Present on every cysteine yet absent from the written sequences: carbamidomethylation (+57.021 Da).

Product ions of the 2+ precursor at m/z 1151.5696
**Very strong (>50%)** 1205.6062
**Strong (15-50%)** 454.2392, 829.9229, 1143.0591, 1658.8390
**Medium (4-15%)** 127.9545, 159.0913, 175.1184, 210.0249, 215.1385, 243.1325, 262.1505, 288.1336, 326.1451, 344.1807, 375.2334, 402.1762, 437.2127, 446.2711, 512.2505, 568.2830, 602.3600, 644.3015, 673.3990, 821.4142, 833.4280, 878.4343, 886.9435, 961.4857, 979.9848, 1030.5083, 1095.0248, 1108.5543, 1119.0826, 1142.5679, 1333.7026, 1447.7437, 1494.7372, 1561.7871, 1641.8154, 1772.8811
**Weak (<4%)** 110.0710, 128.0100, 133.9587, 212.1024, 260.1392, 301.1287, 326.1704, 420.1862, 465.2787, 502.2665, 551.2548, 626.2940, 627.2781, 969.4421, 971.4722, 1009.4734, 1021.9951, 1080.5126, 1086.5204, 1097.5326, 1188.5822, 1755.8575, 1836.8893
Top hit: IETWNPNNKPFQCAGVALSR, secure
Mods: only the fixed ones
Monoisotopic mass: 2301.1324 Da
Precursor mass error: -3.4 ppm
Cleavages seen: 18 of 19
Observed mass: 2301.125 Da
Termini: one end was not made by the enzyme
Residues the ladder does not order: G15-V16
Peaks accounted for: 175.12 y1; 262.15 y2; 375.23 y3; 446.27 y4; 602.36 y6; 673.40 y7; 833.43 y8; 961.49 y9; 1108.55 y10; 1205.61 y11; 1333.70 y12; 1447.74 y13; 1561.79 y14; 1658.84 y15; 829.92 y15 2+; 1772.88 y16; 886.94 y16 2+; 979.98 y17 2+; 1030.51 y18 2+; 1095.02 y19 2+; 243.13 b2; 344.18 b3; 644.30 b5; 969.44 b8; 1097.53 b9; 1188.58 y11-NH3; 1641.82 y15-NH3; 821.41 y15-NH3 2+; 1755.86 y16-NH3; 878.43 y16-NH3 2+; 971.47 y17-NH3 2+; 1022.00 y18-NH3 2+; 1086.52 y19-NH3 2+; 326.17 b3-H2O; 512.25 b4-H2O; 626.29 b5-H2O; 627.28 b5-NH3; 1080.51 b9-NH3; 215.14 a2; 1142.57 prec-H2O 2+; 1143.06 prec-NH3 2+; 212.10 internal NP; 260.14 internal TW-CO; 288.13 internal TW; 301.13 internal WN; 326.15 internal NPN; 402.18 internal TWN; 454.24 internal PNNK; 159.09 imm(W)

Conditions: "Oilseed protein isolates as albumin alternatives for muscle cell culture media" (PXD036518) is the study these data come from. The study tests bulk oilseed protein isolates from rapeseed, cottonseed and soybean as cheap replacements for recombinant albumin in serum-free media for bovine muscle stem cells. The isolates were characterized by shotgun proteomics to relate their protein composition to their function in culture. Conditions of this sample: organism: Glycine max; material: soybean protein isolate; extract: alkaline extraction, acid precipitation, soluble at pH 7.2, ultrafiltration 3 kDa. enzyme=trypsin. The fragmentation method was HCD, and the measurements were made on Orbitrap Exploris 480.